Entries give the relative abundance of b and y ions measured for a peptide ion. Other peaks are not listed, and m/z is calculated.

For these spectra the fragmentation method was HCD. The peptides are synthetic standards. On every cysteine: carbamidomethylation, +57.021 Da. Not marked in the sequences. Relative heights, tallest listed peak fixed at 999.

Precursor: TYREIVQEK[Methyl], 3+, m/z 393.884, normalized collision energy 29
161.128 440 y1+
211.113 20 b3++
259.153 20 y4++
265.118 20 b2+
275.635 90 b4++
290.171 300 y2+
332.177 30 b5++
418.230 659 y3+
421.219 130 b3+
458.267 440 y7++
517.298 519 y4+
539.798 999 y8++
550.262 509 b4+
630.382 30 y5+
663.346 569 b5+
759.425 30 y6+
762.414 70 b6+
890.473 40 b7+

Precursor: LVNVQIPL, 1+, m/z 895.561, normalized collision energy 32
213.160 170 b2+
229.155 330 y2+
327.203 999 b3+
342.239 60 y3+
426.271 609 b4+
554.330 559 b5+
667.414 230 b6+

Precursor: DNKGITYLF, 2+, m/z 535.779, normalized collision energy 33
166.086 999 y1+
230.077 20 b2+
279.170 280 y2+
315.166 20 b6++
358.172 50 b3+
396.698 20 b7++
415.194 70 b4+
528.278 110 b5+
629.325 120 b6+
792.389 220 b7+
841.482 10 y7+
905.473 40 b8+

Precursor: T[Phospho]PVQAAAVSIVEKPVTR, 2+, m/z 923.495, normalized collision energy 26
175.119 50 y1+
378.142 80 b3+
472.288 330 y4+
506.201 50 b4+
577.238 50 b5+
600.383 210 y5+
648.275 50 b6+
670.898 30 y13++
719.312 30 b7+
729.425 130 y6+
734.928 639 y14++
784.462 410 y15++
818.381 40 b8+
828.494 230 y7+
832.988 999 y16++
941.578 130 y8+
1028.610 539 y9+
1127.678 260 y10+
1198.715 290 y11+
1246.608 40 b12+
1269.753 340 y12+
1340.790 280 y13+
1468.848 340 y14+

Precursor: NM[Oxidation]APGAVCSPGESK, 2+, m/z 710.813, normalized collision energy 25
234.145 40 y2+
262.086 609 b2+
333.123 509 b3+
517.262 100 y5+
544.756 190 y11++
558.234 40 b6+
580.274 130 y12++
604.294 70 y6+
653.792 20 y13++
657.302 60 b7+
764.324 130 y7+
817.333 20 b8+
863.393 100 y8+
904.365 30 b9+
934.430 20 y9+
991.451 60 y10+
1088.504 999 y11+
1159.541 260 y12+
1187.482 20 b12+

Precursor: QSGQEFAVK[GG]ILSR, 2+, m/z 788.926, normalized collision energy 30
175.119 230 y1+
216.098 110 b2+
262.151 350 y2+
273.119 330 b3+
375.235 350 y3+
401.178 60 b4+
488.319 390 y4+
530.221 50 b5+
681.380 50 y11++
724.896 50 y12++
730.457 769 y5+
748.326 50 b7+
829.525 589 y6+
900.562 999 y7+
1047.631 859 y8+
1176.674 509 y9+
1304.732 80 y10+
1361.754 200 y11+
1448.786 60 y12+

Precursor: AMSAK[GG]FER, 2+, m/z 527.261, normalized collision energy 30
175.119 80 y1+
203.085 180 b2+
290.117 60 b3+
304.162 50 y2+
347.188 50 y4++
382.706 60 y5++
426.222 240 y6++
451.230 200 y3+
491.742 110 y7++
603.292 10 b5+
693.368 200 y4+
764.405 210 y5+
851.437 999 y6+
982.477 30 y7+

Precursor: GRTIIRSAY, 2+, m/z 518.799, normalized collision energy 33
182.081 559 y1+
214.130 250 b2+
253.118 170 y2+
315.178 60 b3+
340.150 30 y3+
349.227 490 b6++
361.713 20 y6++
392.743 220 b7++
412.237 20 y7++
428.262 549 b4+
490.288 80 y8++
496.251 210 y4+
541.346 320 b5+
609.336 519 y5+
722.420 410 y6+
823.467 999 y7+

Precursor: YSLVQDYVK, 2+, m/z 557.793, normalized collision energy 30
147.113 140 y1+
246.181 70 y2+
251.103 509 b2+
364.187 90 b3+
376.203 40 y6++
409.245 160 y3+
432.745 40 y7++
463.255 30 b4+
524.271 180 y4+
591.314 50 b5+
652.330 699 y5+
706.341 30 b6+
751.398 929 y6+
864.483 999 y7+
951.515 839 y8+

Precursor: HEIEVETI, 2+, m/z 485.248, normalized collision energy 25
132.102 529 y1+
233.150 719 y2+
267.109 160 b2+
304.656 40 b5++
369.177 70 b6++
380.193 100 b3+
419.701 100 b7++
509.235 300 b4+
608.304 509 b5+
737.346 999 b6+
838.394 420 b7+